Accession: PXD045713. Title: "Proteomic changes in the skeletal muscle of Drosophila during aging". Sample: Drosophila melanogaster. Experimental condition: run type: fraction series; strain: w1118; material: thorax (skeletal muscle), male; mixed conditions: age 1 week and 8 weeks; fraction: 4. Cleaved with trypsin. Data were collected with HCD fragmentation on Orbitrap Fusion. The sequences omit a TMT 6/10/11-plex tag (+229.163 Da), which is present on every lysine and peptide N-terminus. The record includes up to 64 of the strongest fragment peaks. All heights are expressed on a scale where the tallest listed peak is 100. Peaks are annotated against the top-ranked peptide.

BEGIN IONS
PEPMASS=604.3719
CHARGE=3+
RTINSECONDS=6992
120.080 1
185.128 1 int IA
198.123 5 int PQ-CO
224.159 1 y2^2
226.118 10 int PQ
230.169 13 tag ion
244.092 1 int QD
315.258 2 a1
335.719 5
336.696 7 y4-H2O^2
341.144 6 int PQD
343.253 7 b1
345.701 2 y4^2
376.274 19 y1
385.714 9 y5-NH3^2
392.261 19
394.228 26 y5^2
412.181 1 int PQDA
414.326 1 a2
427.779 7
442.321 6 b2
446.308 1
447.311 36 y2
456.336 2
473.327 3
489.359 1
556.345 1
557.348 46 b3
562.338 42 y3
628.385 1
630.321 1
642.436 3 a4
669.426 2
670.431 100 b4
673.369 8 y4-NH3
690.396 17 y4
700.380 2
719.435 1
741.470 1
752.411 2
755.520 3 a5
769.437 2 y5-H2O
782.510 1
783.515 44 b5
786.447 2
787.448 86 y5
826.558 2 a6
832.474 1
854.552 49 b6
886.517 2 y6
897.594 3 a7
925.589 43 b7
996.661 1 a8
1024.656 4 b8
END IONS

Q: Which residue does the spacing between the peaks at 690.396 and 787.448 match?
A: Subtraction gives 97.052, which matches the residue mass of proline (P) (97.053).

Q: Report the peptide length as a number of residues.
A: A total of 13 residues.

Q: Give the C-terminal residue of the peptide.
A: K (lysine).

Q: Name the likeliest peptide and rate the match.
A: LVDIIAAVPQDAK, probability 99%

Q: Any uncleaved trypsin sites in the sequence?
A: It has none.

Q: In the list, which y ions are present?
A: y1, y2, y3, y4, y5 and y6.

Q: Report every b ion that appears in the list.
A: b1, b2, b3, b4, b5, b6, b7 and b8.